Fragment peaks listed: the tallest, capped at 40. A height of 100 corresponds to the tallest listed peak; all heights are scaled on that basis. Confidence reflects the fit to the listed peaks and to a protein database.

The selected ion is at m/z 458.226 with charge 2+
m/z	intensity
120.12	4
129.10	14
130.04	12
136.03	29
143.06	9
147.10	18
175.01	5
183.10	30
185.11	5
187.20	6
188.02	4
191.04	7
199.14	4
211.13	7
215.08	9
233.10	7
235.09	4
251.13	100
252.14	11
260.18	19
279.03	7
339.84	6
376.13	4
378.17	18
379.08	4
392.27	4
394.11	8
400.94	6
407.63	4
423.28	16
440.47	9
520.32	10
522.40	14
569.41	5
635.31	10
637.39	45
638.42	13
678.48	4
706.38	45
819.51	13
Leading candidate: DYDVYLK (99%)
Modifications: none
Chemical formula: C43H62N8O14
Calculated monoisotopic mass: 914.4385 Da
Bonds covered: 6 of 6
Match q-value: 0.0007
Protein's organism: Ruminiclostridium cellulolyticum
Fragment ions:
mz,ion
251.13,a2
637.39,y5
136.03,imm Y
260.18,y2
147.10,y1
423.28,y3
129.10,y1-H2O
522.40,y4
638.42,y5 isotope
394.11,b3
279.03,b2
400.94,y6^2+
376.13,b3-H2O

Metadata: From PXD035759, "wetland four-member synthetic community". Conditions of this sample: organism: Ruminiclostridium cellulolyticum + Desulfovibrio vulgaris + Methanospirillum hungatei + Methanosaeta concilii; strain: H10 + Hildenborough + JF-1 + GP6; material: cells (quad-culture cell pellet); medium: modified VM medium with 10 g/L cellulose. Proteolysis: trypsin. Fragmentation was carried out by HCD, with LTQ Orbitrap Elite as the instrument. Low-resolution MS/MS; allow 0.5 m/z on fragment masses.